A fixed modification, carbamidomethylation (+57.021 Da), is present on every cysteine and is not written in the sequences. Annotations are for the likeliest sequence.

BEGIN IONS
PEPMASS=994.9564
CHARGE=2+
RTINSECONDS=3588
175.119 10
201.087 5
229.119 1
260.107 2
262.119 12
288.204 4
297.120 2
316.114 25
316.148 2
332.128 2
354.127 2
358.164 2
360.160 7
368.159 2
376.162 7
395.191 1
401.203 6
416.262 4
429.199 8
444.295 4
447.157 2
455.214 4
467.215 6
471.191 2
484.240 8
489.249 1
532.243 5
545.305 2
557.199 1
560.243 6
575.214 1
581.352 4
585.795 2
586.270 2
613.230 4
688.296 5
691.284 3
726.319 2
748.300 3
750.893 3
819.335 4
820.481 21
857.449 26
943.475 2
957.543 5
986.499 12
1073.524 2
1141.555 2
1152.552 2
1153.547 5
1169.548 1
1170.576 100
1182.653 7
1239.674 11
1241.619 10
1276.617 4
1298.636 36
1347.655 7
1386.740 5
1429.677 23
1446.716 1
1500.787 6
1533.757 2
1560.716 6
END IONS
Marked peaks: {"y1": 175.119, "b2": 201.087, "internal DL": 229.119, "internal MGA": 260.107, "y2": 288.204, "b3": 316.114, "internal EDL": 358.164, "internal DLM": 360.160, "a4": 401.203, "y3": 416.262, "b4": 429.199, "a5": 532.243, "y4": 545.305, "b5": 560.243, "y10++": 585.795, "b6": 691.284, "b7": 748.300, "b8": 819.335, "y7": 857.449, "y8": 986.499, "y9": 1073.524, "y10-NH3": 1153.547, "y10": 1170.576, "y11": 1241.619, "y12": 1298.636, "y13": 1429.677, "y14": 1560.716}
Suggested sequence: AEDLMMGAPSEPTNEQLR
P(correct): 0.99
Modifications: none; Error: +0.2 ppm; Bonds covered: 14 of 17; Organism: Paracoccus denitrificans; Order not fixed by the main ion series: A1-E2, P12-N14

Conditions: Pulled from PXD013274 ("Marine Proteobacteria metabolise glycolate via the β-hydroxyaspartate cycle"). Sample organism: Paracoccus denitrificans PD1222. The sample: strain: PD1222; material: cells; time: mid-exponential phase; extract: SDS lysate, tryptic peptides (SP3). Cleaved with trypsin. Spectra were acquired on Q Exactive.